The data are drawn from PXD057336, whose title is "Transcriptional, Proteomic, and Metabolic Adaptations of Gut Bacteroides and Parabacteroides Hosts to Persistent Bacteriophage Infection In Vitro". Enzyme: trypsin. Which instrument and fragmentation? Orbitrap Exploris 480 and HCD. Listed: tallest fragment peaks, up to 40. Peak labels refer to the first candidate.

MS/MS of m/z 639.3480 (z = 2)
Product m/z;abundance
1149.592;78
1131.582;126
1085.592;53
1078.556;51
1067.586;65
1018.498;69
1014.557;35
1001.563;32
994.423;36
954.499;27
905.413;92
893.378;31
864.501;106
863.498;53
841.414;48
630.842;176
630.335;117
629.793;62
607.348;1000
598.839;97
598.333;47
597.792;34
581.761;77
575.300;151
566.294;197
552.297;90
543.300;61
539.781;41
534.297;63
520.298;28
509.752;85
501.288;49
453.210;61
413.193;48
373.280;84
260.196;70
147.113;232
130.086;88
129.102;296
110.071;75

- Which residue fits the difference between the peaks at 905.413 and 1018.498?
  The two peaks differ by 113.085; this matches leucine or isoleucine (L/I), residue mass 113.084.

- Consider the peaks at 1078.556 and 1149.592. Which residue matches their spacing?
  Observed 71.036, residue mass 71.037, matched to alanine (A).

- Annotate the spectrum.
  y1 +K (147.113); y2 +L (260.196); y3 +L (373.280); y9 (1078.556); y9++ (539.781); y10 +A (1149.592); y10++ (575.300); b8 (905.413); b8++ (453.210); b9 +L (1018.498); b9++ (509.752); b10 +L (1131.582); b10++ (566.294); y1-H2O (129.102); y1-NH3 (130.086); y9-CH4SO (1014.557); y10-CH4SO (1085.592); y10-CH4SO++ (543.300); b8-CH4SO (841.414); b9-CH4SO (954.499); b10-CH4SO (1067.586); parent-CH4SO++ (607.348)

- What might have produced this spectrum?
  1) KAGM[Oxidation]TREDLLK [high, 99%]

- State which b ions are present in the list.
  b8, b9 and b10.

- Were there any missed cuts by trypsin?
  Missed cleavage count: 2; located after K1 and R6.